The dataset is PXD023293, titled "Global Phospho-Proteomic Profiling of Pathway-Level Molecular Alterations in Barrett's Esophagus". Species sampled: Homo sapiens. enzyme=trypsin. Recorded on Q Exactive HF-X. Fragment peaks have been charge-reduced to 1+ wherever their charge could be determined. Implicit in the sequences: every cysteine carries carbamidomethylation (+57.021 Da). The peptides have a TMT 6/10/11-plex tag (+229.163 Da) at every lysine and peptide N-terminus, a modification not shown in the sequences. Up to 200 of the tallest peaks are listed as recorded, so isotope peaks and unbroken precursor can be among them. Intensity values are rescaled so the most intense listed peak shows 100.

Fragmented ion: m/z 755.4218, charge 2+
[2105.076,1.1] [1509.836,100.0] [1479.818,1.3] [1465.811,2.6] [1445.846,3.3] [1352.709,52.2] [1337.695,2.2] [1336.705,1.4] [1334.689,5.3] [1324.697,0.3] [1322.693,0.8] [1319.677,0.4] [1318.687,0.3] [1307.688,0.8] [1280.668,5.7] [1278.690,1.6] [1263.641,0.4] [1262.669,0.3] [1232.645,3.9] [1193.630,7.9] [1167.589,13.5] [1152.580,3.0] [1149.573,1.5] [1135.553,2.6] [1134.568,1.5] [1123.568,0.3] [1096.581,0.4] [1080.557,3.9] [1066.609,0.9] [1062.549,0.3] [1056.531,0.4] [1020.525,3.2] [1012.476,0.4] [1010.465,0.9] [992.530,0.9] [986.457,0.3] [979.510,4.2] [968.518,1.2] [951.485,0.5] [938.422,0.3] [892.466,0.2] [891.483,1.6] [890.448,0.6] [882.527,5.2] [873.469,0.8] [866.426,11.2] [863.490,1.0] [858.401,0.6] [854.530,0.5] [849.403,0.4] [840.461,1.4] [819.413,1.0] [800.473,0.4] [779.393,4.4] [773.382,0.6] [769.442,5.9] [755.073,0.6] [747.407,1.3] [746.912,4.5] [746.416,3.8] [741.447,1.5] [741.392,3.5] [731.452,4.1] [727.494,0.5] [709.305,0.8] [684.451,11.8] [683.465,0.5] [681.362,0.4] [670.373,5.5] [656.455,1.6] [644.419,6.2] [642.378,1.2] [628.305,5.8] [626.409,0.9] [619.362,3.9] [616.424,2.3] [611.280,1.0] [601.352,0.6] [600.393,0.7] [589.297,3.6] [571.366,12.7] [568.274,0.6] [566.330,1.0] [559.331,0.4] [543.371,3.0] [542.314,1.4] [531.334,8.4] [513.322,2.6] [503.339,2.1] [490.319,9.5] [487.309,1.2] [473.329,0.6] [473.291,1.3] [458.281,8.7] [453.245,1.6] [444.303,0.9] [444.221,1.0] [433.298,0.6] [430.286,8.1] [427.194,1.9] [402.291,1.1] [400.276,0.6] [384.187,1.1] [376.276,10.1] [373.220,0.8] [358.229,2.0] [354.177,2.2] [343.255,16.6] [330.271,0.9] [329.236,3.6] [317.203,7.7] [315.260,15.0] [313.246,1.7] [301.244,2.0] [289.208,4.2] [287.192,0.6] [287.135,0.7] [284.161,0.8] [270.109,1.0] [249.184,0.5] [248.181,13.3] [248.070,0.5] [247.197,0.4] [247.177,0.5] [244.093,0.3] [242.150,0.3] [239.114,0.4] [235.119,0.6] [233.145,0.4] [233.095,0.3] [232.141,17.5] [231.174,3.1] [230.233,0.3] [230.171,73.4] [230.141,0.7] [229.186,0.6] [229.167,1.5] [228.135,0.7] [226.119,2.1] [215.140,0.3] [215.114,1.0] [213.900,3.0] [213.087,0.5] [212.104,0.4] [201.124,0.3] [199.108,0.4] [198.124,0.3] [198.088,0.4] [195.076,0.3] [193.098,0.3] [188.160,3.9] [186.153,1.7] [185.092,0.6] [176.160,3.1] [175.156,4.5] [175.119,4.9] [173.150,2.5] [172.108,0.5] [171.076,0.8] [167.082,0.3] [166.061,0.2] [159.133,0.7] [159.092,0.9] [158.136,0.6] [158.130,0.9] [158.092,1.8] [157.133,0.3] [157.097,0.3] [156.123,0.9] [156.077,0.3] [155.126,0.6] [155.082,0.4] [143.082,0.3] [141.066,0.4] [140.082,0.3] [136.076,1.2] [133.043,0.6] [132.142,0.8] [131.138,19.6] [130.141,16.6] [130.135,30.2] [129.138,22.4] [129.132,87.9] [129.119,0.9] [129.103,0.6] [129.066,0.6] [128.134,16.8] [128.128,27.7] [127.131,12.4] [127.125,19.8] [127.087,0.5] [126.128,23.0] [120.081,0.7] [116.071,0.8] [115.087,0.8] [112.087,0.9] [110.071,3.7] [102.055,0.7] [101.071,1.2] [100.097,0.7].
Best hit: ISTLSCENK - very strong
Mods: only the fixed ones
Elemental formula: C58[13C]8H114N14[15N]2O21S
Calculated monoisotopic mass: 1508.8274 Da
Error: +1.1 ppm
Matched intensity: 66%
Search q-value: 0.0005
Organism: Homo sapiens
Neutral mass: 1508.829 Da
Marked peaks: 1509.836 p, 129.132 reporter, 230.171 intact tag, 130.135 reporter, 128.128 reporter, 126.128 reporter, 129.138 reporter, 127.125 reporter, 131.138 reporter, 128.134 reporter, 130.141 reporter, 343.255 b1, 315.260 a1, 1167.589 y8, 127.131 reporter, 866.426 y5, 376.276 y1, 490.319 y2, 531.334 b3, 430.286 b2, 644.419 b4, 746.912 p-NH3++, 779.393 y4, 979.510 y6, 731.452 b5, 619.362 y3, 1080.557 y7, 746.416 p-H2O++, 1020.525 b7, 231.174 intact tag M+1, 513.322 b3-H2O, 616.424 a4, 503.339 a3, 891.483 b6, 1149.573 y8-H2O, 1134.568 b8, 473.291 y2-NH3, 747.407 p-NH3++ M+1, 402.291 a2, 863.490 a6, 992.530 a7, 626.409 b4-H2O, 873.469 b6-H2O, 132.142 reporter M+1, 102.055 Imm-E, 601.352 y3-H2O, 133.043 Imm-C(cam), 849.403 y5-NH3, 1062.549 y7-H2O